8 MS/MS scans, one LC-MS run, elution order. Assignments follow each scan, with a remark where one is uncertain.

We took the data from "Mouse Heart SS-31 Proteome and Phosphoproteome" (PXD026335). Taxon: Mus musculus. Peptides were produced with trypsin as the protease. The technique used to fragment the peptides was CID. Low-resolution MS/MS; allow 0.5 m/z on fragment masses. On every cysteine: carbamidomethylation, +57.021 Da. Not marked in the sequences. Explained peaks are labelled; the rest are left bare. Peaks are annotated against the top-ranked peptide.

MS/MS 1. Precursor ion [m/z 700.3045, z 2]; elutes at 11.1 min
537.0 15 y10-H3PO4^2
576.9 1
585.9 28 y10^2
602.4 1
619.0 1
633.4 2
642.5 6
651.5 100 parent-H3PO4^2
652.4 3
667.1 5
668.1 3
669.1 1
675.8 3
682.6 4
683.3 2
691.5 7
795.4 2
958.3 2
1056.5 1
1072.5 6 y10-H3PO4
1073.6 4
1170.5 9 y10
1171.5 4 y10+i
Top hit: TKPDYSTGHS[Phospho]AR [50%]; TKPDYS[Phospho]TGHSAR [20%]; TKPDYST[Phospho]GHSAR [15%]
The peaks do not settle the modification site.

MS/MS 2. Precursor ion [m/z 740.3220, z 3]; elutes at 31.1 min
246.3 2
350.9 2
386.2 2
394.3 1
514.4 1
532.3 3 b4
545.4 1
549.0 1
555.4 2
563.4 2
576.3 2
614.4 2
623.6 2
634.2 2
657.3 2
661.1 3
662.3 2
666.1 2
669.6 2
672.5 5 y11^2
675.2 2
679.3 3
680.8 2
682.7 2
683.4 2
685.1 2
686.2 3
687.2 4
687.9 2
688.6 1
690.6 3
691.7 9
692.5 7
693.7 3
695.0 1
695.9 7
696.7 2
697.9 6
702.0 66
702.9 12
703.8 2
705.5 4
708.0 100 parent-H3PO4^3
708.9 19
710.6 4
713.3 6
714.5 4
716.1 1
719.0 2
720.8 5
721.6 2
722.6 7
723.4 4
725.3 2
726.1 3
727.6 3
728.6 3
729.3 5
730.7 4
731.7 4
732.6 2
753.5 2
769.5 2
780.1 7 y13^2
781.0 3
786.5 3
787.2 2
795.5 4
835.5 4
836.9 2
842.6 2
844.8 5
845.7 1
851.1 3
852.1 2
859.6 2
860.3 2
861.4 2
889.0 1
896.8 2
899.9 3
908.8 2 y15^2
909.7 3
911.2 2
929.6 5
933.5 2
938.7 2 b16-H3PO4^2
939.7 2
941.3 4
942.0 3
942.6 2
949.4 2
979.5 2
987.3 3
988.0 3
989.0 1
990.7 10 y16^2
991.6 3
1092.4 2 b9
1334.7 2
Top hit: [Gln->pyro-Glu]-QKYEESQSELESS[Phospho]QKEAR [60%]; [Gln->pyro-Glu]-QKYEESQSELES[Phospho]SQKEAR [40%]
The peaks do not settle the modification site.

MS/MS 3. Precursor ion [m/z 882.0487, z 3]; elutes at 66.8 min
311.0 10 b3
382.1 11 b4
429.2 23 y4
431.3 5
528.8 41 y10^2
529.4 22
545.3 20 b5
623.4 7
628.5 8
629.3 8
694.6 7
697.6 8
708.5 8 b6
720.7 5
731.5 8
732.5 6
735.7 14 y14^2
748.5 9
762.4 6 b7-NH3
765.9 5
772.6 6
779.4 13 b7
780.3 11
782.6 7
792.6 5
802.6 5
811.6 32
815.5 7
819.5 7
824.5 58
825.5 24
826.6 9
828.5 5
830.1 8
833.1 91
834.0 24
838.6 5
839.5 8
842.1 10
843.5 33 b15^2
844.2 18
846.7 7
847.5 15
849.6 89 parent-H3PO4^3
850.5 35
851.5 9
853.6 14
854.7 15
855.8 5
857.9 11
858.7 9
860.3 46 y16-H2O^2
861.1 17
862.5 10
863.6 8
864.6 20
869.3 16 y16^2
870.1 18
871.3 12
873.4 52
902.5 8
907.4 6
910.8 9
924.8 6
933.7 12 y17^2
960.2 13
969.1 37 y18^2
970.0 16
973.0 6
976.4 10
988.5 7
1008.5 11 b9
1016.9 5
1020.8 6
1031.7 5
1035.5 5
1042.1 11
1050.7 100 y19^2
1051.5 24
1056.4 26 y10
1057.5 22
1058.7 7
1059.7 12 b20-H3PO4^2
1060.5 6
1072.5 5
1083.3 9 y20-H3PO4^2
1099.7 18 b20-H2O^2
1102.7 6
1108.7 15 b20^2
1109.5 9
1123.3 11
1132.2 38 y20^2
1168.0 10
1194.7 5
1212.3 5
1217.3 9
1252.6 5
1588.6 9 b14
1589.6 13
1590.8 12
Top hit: [Gln->pyro-Glu]-QQAAYYAQTS[Phospho]PQGMPQHPPAPQGQ [95%]
Calculated monoisotopic mass: 2643.1214 Da

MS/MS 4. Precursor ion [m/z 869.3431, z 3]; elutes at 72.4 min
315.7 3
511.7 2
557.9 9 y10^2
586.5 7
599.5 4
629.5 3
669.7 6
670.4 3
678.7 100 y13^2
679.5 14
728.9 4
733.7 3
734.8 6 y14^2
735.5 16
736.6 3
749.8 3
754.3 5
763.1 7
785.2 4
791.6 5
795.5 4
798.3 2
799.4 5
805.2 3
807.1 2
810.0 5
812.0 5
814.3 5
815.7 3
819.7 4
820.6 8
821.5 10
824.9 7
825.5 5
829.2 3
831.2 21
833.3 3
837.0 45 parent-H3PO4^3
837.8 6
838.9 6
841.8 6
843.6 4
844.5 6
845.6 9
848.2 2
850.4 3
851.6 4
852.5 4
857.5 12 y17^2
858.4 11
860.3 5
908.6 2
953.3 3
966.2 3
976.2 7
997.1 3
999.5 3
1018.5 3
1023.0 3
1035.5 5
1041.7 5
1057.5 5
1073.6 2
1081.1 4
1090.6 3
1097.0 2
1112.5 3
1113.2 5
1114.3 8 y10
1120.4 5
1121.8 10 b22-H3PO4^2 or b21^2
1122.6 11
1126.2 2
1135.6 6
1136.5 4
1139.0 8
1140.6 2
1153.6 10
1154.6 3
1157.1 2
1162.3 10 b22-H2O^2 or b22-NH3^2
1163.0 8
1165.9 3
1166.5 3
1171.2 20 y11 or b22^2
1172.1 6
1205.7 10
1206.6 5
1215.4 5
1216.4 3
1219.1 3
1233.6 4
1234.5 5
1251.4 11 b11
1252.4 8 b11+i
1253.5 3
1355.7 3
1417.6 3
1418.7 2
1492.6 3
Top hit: TLSQS[Phospho]S[Phospho]ESGTLPSGPPGHTMEVSC [20%]; TLS[Phospho]QS[Phospho]SESGTLPSGPPGHTMEVSC [10%]; TLS[Phospho]QSS[Phospho]ESGTLPSGPPGHTMEVSC [10%]; T[Phospho]LS[Phospho]QSSESGTLPSGPPGHTMEVSC [10%]; other [50%]
The peaks do not settle the modification site.

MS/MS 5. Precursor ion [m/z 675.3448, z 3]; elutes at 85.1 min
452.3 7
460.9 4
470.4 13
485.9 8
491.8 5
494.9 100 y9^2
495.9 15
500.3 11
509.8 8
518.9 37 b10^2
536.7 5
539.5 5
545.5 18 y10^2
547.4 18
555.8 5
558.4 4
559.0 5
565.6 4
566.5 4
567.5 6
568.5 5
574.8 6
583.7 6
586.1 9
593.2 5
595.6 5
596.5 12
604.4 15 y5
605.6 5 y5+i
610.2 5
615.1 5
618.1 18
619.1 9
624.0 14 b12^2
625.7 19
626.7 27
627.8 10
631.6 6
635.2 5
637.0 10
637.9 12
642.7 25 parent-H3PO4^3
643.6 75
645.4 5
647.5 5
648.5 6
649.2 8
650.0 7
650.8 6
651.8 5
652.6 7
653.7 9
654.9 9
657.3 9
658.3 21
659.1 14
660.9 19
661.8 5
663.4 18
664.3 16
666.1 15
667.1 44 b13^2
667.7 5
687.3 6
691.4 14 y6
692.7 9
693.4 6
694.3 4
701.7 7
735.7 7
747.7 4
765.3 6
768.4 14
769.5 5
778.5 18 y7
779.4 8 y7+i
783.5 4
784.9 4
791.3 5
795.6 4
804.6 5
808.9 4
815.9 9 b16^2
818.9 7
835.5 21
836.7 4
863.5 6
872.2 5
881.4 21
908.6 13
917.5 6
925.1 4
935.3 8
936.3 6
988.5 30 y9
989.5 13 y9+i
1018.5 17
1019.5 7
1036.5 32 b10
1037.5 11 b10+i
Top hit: KGLAS[Phospho]PTSITPISSPLCSK [85%]; KGLASPT[Phospho]SITPISSPLCSK [5%]
The peaks do not settle the modification site.
Calculated monoisotopic mass: 2023.0061 Da

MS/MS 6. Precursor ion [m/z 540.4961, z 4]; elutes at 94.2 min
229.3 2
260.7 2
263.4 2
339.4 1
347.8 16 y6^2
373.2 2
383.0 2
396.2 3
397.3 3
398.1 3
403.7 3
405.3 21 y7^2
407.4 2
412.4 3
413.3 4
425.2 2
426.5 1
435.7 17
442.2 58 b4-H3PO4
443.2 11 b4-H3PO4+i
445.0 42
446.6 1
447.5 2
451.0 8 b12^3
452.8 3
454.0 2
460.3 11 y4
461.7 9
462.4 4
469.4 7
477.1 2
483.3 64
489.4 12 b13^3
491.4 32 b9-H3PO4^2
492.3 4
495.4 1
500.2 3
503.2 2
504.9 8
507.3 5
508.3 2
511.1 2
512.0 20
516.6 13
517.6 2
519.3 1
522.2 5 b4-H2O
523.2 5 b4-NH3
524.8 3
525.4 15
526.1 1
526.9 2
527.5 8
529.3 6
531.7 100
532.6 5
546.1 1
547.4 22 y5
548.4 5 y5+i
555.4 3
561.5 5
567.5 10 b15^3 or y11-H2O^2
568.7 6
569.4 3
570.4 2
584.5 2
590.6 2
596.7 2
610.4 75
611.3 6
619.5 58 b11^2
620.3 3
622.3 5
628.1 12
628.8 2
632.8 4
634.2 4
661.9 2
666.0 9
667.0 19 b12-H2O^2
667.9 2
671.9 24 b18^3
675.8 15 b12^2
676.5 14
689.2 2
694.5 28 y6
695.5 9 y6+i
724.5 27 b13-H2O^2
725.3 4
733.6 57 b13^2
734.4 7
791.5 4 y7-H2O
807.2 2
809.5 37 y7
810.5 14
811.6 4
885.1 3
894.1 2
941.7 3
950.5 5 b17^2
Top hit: RTS[Phospho]DSHEDAGTLDFSSLLK [50%]; RT[Phospho]SDSHEDAGTLDFSSLLK [35%]; RTSDS[Phospho]HEDAGTLDFSSLLK [10%]
The peaks do not settle the modification site.

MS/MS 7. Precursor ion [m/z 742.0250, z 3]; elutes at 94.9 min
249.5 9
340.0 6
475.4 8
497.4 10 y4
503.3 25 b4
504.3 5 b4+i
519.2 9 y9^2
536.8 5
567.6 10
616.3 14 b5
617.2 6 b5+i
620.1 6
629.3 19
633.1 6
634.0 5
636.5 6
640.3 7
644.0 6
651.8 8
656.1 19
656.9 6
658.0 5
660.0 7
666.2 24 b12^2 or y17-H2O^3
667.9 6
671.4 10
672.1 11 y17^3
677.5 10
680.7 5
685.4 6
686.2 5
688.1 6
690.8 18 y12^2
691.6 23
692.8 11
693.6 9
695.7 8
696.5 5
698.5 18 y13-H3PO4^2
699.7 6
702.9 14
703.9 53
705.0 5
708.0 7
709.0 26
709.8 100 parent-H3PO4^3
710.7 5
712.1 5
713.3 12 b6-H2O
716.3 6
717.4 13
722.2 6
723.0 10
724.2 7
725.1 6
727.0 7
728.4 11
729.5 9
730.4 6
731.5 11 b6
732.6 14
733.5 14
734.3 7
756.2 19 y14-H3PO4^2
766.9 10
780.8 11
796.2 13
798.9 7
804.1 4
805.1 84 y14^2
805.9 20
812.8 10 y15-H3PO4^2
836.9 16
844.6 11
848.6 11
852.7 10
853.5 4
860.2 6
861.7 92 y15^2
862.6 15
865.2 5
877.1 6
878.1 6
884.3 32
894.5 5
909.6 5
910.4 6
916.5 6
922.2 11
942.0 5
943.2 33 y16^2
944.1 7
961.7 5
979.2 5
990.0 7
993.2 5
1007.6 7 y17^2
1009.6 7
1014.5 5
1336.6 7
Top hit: [Gln->pyro-Glu]-QVEYLDLDLDSGKST[Phospho]PPRK [40%]; [Gln->pyro-Glu]-QVEYLDLDLDS[Phospho]GKSTPPRK [35%]; [Gln->pyro-Glu]-QVEYLDLDLDSGKS[Phospho]TPPRK [20%]
The peaks do not settle the modification site.

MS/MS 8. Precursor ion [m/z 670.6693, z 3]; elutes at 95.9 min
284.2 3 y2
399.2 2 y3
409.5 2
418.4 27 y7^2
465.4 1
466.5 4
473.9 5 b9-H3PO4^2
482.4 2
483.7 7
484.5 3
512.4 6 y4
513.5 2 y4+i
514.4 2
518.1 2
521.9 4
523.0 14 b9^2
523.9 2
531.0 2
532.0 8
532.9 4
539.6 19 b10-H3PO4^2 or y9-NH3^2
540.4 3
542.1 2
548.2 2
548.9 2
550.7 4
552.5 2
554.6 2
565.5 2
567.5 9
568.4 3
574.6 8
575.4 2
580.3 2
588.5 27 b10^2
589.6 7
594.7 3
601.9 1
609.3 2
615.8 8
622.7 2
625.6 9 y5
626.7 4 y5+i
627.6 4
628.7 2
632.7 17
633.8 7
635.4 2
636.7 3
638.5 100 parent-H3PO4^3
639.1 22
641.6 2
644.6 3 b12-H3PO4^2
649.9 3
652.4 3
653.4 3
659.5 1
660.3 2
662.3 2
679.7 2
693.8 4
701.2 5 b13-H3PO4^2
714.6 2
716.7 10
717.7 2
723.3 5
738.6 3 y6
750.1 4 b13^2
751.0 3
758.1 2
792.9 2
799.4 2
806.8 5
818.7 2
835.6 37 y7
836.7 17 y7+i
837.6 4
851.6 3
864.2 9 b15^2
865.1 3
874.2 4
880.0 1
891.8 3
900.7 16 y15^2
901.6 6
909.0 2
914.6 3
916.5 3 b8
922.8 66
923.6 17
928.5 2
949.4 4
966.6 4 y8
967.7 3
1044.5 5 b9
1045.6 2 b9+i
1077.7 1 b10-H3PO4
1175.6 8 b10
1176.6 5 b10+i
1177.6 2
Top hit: LPPRVDS[Phospho]AQMPLILDQH [99%]
Calculated monoisotopic mass: 2008.9805 Da